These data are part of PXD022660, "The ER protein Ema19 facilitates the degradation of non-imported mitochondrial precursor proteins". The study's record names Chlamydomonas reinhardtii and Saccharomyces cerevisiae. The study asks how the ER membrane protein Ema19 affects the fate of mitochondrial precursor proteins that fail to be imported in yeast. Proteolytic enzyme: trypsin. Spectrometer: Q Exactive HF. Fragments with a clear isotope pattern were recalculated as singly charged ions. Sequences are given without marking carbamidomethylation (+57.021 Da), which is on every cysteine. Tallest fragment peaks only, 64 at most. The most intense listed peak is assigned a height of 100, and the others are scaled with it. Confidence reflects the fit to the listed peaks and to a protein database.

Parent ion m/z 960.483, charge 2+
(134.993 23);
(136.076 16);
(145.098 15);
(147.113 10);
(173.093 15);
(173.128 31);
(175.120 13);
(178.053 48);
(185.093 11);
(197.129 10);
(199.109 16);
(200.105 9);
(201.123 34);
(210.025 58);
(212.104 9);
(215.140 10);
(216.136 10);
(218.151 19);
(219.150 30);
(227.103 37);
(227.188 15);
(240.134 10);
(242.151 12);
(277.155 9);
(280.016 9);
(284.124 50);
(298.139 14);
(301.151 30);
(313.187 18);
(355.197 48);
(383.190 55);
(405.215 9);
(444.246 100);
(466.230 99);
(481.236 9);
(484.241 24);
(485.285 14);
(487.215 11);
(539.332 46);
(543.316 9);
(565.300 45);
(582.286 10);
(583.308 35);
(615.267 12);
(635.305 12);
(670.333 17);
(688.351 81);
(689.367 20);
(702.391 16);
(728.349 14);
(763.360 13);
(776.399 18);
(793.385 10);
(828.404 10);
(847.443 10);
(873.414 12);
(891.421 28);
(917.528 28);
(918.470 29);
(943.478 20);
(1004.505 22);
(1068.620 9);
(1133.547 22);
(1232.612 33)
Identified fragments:
688.35,y(7)
277.16,b(2)
405.22,b(3)
635.31,b(5)
763.36,b(6)
891.42,b(7)
1004.51,b(8)
1133.55,b(9)
1232.61,b(10)
444.25,y(5)-H2O
670.33,y(7)-H2O
873.41,b(7)-H2O
284.12,int PEG
383.19,int VPEG
484.24,int PEGVT
487.22,int QTEQ
583.31,int PEGVTV
136.08,imm(Y)
Sequence: YIQTEQQIEVPEGVTVS - very high, 99%
Monoisotopic mass: 1918.9524 Da
Explained intensity: 36%
Protein match: Large ribosomal subunit protein uL6A (RPL9A, P05738)
Neutral mass: 1918.951 Da